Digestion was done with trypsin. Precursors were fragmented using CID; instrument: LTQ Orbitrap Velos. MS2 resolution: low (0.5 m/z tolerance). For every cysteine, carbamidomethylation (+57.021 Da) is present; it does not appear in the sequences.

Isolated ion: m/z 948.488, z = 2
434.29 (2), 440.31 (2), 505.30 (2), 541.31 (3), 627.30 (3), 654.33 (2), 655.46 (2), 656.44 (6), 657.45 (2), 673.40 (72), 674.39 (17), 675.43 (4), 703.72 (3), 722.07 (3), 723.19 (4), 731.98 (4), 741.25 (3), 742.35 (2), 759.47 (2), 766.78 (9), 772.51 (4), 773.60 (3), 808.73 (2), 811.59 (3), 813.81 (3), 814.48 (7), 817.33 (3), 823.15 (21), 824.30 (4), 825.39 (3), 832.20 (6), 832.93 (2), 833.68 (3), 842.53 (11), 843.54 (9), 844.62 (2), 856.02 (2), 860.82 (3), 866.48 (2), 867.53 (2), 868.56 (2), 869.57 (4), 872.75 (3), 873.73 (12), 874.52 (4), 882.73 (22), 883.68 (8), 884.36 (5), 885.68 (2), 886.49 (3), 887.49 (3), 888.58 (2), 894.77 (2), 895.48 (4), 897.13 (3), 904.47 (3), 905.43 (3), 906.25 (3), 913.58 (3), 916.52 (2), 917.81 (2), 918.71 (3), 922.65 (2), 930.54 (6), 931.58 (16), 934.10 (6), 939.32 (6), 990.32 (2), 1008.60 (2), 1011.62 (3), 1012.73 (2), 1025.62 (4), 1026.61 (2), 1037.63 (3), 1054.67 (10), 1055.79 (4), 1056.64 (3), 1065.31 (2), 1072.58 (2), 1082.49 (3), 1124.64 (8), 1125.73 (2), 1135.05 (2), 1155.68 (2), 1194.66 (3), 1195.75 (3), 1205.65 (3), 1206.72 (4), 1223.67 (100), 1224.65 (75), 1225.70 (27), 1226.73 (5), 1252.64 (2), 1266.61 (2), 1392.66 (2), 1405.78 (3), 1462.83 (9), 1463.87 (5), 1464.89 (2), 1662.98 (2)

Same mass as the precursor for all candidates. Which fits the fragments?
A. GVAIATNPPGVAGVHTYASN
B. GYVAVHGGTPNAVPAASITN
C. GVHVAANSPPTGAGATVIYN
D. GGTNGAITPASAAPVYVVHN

Answer: B
How many b and y ions does each candidate match? 3 for A, 19 for B, 4 for C and 3 for D.

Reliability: 99%
Explained peaks: y4 (434.29), y5 (505.30), y7 (673.40), y8 (772.51), y9 (843.54), y11 (1054.67), y12 (1155.68), b6 (627.30), b9 (842.53), b12 (1124.64), b13 (1223.67), b16 (1462.83), b18 (1662.98), b19++ (882.73), y11-NH3 (1037.63), y13-H2O (1194.66), b13-H2O (1205.65), b13-NH3 (1206.72), b18-H2O++ (823.15), b19-H2O++ (873.73), a9 (814.48), a11 (1025.62), y7 isotope (674.39), y9 isotope (844.62), y11 isotope (1055.79), b12 isotope (1125.73), b13 isotope (1224.65), b16 isotope (1463.87)